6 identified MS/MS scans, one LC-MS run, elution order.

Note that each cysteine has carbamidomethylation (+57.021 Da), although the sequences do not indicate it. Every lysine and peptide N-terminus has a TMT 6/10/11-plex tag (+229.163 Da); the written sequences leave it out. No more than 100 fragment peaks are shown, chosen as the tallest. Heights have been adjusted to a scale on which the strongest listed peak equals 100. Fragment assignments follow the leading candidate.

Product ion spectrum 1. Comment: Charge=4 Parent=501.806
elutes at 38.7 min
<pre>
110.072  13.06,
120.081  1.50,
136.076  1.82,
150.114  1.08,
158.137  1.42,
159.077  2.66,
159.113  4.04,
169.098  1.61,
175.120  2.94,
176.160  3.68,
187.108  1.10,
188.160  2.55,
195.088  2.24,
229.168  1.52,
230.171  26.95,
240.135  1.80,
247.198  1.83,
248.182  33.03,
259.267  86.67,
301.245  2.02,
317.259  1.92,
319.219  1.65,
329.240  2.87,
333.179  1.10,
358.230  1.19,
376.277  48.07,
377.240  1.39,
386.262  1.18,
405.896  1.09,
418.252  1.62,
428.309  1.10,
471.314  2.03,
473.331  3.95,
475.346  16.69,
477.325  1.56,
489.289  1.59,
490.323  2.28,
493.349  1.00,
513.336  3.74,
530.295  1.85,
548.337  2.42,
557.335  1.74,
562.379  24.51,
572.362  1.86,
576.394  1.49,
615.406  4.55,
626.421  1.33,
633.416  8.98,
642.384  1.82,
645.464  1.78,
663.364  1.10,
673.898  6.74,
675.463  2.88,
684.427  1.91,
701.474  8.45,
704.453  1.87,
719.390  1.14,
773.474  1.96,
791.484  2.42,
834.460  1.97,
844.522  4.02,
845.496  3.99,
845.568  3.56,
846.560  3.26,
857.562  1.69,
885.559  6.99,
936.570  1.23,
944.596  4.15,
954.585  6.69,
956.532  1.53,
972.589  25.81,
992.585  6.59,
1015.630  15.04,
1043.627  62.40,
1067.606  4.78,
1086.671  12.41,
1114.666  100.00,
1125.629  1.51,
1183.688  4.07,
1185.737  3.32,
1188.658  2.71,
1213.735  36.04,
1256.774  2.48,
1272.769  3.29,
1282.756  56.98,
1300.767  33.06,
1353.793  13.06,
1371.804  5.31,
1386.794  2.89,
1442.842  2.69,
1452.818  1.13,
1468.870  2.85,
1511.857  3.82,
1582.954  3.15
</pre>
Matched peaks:
376.277 y1
475.346 y2
562.379 y3
633.416 y4
704.453 y5
791.484 y6
701.474 b2
885.559 b4
972.589 b5
1043.627 b6
1114.666 b7
1213.735 b8
1300.767 b9
1371.804 b10
1442.842 b11
615.406 y4-H2O
773.474 y6-H2O
954.585 b5-H2O
1282.756 b9-H2O
1353.793 b10-H2O
1511.857 b12-H2O
857.562 a4
944.596 a5
1015.630 a6
1086.671 a7
1185.737 a8
1272.769 a9
159.077 internal-SA
159.113 internal-VS-CO
169.098 internal-VS-H2O
187.108 internal-VS
230.171 cleaved tag
Proposed sequence: KNPSSAAVSAASVK
Confidence in the match: 99%
Bonds covered: 11 of 13 | Observed mass: 2003.195 Da

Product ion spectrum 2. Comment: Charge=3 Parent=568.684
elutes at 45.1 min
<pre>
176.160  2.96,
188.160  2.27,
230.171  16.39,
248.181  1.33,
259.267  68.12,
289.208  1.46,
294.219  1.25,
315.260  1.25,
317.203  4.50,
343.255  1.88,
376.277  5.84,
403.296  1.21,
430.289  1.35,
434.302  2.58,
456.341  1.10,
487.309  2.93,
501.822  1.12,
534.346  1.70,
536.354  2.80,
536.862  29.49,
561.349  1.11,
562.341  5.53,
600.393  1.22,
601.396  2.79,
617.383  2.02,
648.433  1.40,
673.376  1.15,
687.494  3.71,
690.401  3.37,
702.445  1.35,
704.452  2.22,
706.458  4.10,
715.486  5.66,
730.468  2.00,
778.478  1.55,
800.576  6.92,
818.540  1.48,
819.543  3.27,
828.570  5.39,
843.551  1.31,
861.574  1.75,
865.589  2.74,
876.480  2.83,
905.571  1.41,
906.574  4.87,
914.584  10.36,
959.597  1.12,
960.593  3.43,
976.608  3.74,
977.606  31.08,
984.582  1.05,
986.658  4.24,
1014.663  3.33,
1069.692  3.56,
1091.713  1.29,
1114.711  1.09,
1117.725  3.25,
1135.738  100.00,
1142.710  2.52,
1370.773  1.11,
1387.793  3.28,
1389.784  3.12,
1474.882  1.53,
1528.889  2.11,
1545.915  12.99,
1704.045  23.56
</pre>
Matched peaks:
376.277 y1
562.341 y3
690.401 y4
876.480 y5
294.219 b1++
715.486 b2
828.570 b3
1142.710 b5
487.309 y2-H2O
673.376 y4-NH3
687.494 a2
800.576 a3
1114.711 a5
1704.045 p
230.171 cleaved tag
Proposed sequence: KQLWQGEK
Confidence in the match: 90%
Bonds covered: 6 of 7 | Observed mass: 1703.030 Da

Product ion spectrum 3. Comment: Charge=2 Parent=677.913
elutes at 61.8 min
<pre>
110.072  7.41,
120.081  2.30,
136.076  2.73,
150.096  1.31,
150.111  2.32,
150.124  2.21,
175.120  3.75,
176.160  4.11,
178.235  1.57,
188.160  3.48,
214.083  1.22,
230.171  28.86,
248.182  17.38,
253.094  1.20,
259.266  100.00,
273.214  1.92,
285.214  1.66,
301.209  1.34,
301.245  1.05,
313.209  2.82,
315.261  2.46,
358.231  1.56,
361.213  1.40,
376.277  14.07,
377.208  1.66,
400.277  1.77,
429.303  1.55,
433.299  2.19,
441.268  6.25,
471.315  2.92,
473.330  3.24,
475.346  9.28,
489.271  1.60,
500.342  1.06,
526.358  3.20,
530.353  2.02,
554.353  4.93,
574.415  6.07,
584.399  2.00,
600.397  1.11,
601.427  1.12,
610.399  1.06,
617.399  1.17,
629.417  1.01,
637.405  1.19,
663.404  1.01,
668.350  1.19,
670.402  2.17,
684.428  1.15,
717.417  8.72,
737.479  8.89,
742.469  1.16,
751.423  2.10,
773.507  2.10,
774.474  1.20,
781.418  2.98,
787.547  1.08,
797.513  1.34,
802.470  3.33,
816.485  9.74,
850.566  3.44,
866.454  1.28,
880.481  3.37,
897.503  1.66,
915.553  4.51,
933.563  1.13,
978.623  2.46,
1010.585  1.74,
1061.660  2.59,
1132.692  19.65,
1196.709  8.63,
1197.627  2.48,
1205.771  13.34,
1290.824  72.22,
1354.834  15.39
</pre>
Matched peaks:
376.277 y1
475.346 y2
574.415 y3
737.479 y4
850.566 y5
978.623 y6
377.208 b1
781.418 b4
880.481 b5
441.268 b2-CH4SO
554.353 b3-CH4SO
717.417 b4-CH4SO
816.485 b5-CH4SO
915.553 b6-CH4SO
136.076 immonium Y
230.171 cleaved tag
Proposed sequence: M[+15.9949]QIYVVK
Confidence in the match: 90%
Bonds covered: 6 of 6 | Observed mass: 1353.811 Da

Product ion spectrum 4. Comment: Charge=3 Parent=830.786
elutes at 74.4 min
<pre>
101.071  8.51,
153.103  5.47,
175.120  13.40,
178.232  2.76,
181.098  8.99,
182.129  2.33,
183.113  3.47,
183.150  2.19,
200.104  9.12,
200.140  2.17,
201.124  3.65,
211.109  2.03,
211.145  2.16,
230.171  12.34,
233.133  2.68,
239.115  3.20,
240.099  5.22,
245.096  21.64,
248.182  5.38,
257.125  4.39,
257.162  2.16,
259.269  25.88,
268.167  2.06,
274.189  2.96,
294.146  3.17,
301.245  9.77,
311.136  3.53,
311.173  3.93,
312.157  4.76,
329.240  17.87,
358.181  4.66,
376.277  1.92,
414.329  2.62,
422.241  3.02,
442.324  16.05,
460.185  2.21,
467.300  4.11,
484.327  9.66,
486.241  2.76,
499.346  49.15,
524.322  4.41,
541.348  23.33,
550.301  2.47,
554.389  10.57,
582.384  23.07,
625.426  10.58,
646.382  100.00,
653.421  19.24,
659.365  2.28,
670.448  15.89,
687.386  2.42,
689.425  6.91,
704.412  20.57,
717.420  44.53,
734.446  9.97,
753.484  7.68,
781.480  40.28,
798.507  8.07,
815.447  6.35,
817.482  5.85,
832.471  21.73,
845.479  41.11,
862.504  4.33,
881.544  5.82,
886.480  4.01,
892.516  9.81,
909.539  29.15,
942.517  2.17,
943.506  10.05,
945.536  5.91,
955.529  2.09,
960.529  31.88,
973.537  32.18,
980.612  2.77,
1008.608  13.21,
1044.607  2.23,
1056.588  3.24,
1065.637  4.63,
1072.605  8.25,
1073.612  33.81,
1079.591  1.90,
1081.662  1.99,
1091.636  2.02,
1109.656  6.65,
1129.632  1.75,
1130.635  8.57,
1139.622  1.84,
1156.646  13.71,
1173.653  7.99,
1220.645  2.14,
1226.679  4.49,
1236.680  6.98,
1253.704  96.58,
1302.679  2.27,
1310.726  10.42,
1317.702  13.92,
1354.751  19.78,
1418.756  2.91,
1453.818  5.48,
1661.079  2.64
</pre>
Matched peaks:
175.120 y1
274.189 y2
484.327 y4
541.348 y5
704.412 y6
832.471 y7
960.529 y8
1073.612 y9
1220.645 y10
1317.702 y11
1418.756 y12
329.240 b1
442.324 b2
499.346 b3
646.382 b4
717.420 b5
845.479 b6
973.537 b7
1072.605 b8
1173.653 b9
257.162 y2-NH3
467.300 y4-NH3
524.322 y5-NH3
687.386 y6-NH3
815.447 y7-NH3
943.506 y8-NH3
1056.588 y9-NH3
1156.646 y10-CH4SO
1253.704 y11-CH4SO
1354.751 y12-CH4SO
1453.818 y13-CH4SO
582.384 b4-CH4SO
653.421 b5-CH4SO
781.480 b6-CH4SO
909.539 b7-CH4SO
955.529 b7-H2O
1008.608 b8-CH4SO
1109.656 b9-CH4SO
301.245 a1
414.329 a2
689.425 a5
817.482 a6
945.536 a7
1044.607 a8
183.113 internal-VT-H2O
183.150 internal-PL-CO
200.104 internal-AQ
201.124 internal-VT
211.145 internal-PL
245.096 internal-PM[+15.9949]
257.125 internal-QQ
268.167 internal-GPL
358.181 internal-PM[+15.9949]I
486.241 internal-PM[+15.9949]IQ
101.071 immonium Q
230.171 cleaved tag
Proposed sequence: VLGM[+15.9949]AQQVTPM[+15.9949]IQQYGPLVR
Confidence in the match: 99%
Bonds covered: 18 of 19 | Observed mass: 2489.336 Da

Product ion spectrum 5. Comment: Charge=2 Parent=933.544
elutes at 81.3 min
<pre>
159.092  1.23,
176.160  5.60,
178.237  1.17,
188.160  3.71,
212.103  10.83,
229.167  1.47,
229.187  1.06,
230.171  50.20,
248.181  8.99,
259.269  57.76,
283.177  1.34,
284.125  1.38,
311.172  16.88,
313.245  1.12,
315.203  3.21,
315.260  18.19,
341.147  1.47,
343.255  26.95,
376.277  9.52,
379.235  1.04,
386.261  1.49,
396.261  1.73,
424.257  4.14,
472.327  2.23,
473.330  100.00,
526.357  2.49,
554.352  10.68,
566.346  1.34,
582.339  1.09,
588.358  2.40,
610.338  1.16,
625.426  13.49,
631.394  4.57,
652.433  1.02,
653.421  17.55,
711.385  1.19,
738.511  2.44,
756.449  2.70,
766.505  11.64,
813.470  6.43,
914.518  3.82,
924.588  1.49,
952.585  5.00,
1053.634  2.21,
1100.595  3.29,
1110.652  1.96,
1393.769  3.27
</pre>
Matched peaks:
376.277 y1
473.330 y2
588.358 y3
756.449 y5
813.470 y6
914.518 y7
1100.595 y8
343.255 b1
554.352 b3
653.421 b4
766.505 b5
952.585 b6
1053.634 b7
1110.652 b8
1393.769 b11
315.260 a1
526.357 a3
625.426 a4
738.511 a5
924.588 a6
212.103 internal-PN
284.125 internal-PAD
311.172 internal-PNV
341.147 internal-GPAD
424.257 internal-PNVI
610.338 internal-PNVIW
711.385 internal-PNVIWT
159.092 immonium W
230.171 cleaved tag
Proposed sequence: LPNVIWTGPADPK
Confidence in the match: 99%
Bonds covered: 10 of 12 | Observed mass: 1865.073 Da

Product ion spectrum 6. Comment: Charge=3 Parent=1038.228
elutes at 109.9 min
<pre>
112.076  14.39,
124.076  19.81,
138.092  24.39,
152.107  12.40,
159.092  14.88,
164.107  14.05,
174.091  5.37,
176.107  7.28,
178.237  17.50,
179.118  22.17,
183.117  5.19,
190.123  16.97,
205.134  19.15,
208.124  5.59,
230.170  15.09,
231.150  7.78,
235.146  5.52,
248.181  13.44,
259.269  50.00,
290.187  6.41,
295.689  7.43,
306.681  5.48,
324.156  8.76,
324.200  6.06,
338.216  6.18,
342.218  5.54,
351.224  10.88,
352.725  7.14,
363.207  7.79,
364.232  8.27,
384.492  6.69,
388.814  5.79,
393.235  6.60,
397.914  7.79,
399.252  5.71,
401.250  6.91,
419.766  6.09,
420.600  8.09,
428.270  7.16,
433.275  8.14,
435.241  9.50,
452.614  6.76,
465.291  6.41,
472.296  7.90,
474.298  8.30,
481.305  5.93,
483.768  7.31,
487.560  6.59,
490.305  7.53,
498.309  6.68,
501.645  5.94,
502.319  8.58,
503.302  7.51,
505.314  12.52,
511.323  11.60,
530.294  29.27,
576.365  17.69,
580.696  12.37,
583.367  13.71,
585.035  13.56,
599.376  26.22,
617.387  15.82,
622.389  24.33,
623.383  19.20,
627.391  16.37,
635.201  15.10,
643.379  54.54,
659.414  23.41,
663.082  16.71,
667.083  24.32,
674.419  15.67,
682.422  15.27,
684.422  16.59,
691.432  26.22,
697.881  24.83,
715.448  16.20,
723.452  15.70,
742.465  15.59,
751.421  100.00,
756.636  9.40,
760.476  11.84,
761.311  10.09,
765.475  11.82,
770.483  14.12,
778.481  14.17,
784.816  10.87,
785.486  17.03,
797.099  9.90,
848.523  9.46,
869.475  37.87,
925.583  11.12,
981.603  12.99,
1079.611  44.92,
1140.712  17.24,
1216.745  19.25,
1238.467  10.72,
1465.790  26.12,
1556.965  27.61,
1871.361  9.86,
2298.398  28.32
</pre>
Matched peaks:
751.421 y4
393.235 b1
530.294 b2
643.379 b3
869.475 b5
435.241 b5++
483.768 b6++
1079.611 b7
324.156 internal-PEP
159.092 immonium W
230.170 cleaved tag
Proposed sequence: YHLPEPLWQAIVNTQGWVPYKD
Confidence in the match: 90%
Bonds covered: 7 of 21 | Observed mass: 3111.662 Da

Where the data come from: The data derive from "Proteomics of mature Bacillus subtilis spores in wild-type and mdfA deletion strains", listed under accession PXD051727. Sample organism: Bacillus subtilis PY79. Experimental condition: strain: PY79; material: mature spores; extract: high pH reversed-phase peptide fraction; fraction: 7. Protease for the digest: trypsin. Data acquired on Orbitrap Fusion.